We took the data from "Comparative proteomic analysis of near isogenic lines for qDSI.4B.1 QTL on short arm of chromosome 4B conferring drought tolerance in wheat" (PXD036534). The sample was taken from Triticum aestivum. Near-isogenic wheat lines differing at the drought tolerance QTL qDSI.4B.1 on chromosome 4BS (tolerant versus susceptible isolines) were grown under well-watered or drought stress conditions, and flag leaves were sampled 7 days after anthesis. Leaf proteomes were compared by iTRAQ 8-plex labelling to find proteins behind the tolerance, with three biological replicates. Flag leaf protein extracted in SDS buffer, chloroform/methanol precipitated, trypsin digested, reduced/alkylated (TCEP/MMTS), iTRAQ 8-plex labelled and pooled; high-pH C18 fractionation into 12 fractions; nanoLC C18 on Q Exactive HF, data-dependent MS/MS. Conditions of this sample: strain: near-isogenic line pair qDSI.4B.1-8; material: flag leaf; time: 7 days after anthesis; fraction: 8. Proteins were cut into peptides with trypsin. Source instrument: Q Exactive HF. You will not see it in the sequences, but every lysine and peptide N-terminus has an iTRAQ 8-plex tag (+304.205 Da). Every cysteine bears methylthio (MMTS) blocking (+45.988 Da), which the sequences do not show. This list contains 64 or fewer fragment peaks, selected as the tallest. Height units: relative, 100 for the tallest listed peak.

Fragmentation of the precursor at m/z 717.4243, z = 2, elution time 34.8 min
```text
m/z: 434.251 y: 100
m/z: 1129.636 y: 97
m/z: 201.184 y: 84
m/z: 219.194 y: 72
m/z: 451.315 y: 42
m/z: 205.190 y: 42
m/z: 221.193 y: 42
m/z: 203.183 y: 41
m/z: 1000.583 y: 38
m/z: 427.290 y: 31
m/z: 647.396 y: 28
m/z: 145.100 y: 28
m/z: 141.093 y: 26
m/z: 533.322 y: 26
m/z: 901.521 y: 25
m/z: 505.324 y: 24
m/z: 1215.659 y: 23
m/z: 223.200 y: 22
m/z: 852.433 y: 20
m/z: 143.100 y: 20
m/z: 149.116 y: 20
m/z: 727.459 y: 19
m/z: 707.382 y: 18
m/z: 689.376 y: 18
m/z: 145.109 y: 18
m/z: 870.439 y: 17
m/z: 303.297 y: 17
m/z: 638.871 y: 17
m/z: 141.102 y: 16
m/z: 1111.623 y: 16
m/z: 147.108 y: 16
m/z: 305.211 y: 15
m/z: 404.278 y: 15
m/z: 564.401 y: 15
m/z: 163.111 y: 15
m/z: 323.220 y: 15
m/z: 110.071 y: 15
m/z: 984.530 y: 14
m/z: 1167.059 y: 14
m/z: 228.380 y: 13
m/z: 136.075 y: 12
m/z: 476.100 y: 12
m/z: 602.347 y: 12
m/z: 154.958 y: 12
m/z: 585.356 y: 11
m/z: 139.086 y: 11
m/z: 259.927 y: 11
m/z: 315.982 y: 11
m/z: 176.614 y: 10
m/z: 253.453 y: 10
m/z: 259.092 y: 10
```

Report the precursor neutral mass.
1432.834 Da, calculated as (m/z − 1.00728) × 2.

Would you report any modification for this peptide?
None to report.

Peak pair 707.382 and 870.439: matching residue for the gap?
A difference of 163.057 is observed; it matches tyrosine (Y), residue mass 163.063.

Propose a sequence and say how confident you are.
{"EVSSYLK": "near certain"}

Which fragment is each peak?
451.315 y1
564.401 y2
727.459 y3
901.521 y5
1000.583 y6
434.251 b1
533.322 b2
707.382 b4
870.439 b5
689.376 b4-H2O
852.433 b5-H2O
505.324 a2
136.075 imm. Y
305.211 tag ion

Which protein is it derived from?
Elongation factor 1-alpha (TEF1, Q03033), residues 173 to 179 (not unique: other genes encoding it, 12).

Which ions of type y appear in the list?
y1, y2, y3, y5 and y6.

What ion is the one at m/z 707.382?
mz=707.382; ion=b4; description=the first 4 residues (EVSS), charge 1+